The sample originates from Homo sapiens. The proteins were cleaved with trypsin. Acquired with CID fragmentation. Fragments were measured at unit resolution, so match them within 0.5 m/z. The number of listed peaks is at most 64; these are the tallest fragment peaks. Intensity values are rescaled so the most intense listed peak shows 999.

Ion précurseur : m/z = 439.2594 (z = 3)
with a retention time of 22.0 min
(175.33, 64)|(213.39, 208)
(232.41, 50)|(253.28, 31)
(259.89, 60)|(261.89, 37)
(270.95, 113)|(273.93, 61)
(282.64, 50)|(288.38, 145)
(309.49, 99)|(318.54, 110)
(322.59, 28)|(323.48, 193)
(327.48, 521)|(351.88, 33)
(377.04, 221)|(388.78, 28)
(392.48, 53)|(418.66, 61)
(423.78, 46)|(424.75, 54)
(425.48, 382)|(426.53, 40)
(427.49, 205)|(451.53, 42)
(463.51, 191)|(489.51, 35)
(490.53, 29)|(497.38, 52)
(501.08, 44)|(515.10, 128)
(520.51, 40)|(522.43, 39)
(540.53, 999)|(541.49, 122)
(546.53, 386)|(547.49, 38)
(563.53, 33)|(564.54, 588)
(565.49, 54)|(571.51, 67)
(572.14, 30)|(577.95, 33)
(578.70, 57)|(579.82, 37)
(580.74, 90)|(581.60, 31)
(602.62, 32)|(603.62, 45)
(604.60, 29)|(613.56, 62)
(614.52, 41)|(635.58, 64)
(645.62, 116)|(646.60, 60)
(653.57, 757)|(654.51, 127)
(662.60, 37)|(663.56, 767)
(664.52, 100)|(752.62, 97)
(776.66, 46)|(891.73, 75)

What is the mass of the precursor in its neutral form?
(m/z − 1.00728) × 3 = 1314.756 Da.

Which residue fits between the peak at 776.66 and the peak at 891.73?
Measured gap 115.07 versus residue mass 115.03: a match to aspartate (D).

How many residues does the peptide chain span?
Peptide length = 9 residues.

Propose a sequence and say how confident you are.
[TMTpro]-SATVIDHLR
P(correct): 0.99

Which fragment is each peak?
y1+ at 175.33; y2+ at 288.38; y3+ at 425.48; y3++ at 213.39; y4+ at 540.53; y4++ at 270.95; y5+ at 653.57; y5++ at 327.48; y6+ at 752.62; y6++ at 377.04; y7++ at 427.49; b1+ at 392.48; b2+ at 463.51; b3+ at 564.54; b4+ at 663.56; b5+ at 776.66; b6+ at 891.73; b7++ at 515.10; b8++ at 571.51; y5-H2O++ at 318.54; b3-H2O+ at 546.53; b4-H2O+ at 645.62; b4-H2O++ at 323.48; y3+ iso1 at 426.53; y4+ iso1 at 541.49; b3-H2O+ iso1 at 547.49; b3+ iso1 at 565.49; b4-H2O+ iso1 at 646.60; y5+ iso1 at 654.51; b4+ iso1 at 664.52